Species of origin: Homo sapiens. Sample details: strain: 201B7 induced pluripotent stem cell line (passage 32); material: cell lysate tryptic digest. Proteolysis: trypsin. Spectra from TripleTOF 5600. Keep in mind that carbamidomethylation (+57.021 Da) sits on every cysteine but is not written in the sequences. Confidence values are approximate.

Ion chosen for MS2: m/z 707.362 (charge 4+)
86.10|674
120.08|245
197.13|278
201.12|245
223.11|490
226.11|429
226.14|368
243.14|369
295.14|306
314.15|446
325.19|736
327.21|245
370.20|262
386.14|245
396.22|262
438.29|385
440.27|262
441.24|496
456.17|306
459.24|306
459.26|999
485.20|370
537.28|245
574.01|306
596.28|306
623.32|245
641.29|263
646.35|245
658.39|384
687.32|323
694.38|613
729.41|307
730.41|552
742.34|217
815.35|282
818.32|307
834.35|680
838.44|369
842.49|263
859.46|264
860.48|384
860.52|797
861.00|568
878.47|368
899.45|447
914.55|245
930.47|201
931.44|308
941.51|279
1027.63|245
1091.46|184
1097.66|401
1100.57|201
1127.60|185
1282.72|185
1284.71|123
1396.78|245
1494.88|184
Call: M(ox)SASQLEALCPQVINAALALAAKPQSK
P(correct): 90%
Other possibilities: -
PTMs: oxidation on M1
Theoretical neutral mass: 2825.4779 Da
Bond coverage: 7 of 26
Organism: Homo sapiens
Order taken from the database: M1-A8, L9-C10, P11-Q12, V13-A16, A17-L20, A22-K23, P24-K27
Peaks accounted for: y(4) 459.26; y(6) 658.39; y(7) 729.41; y(11) 1097.66; y(15) 1494.88; y(17)++ 860.52; y(17)+++ 574.01; b(8) 834.35; y(4)-H2O 441.24; internal-PQV 325.19; immonium L/I 86.10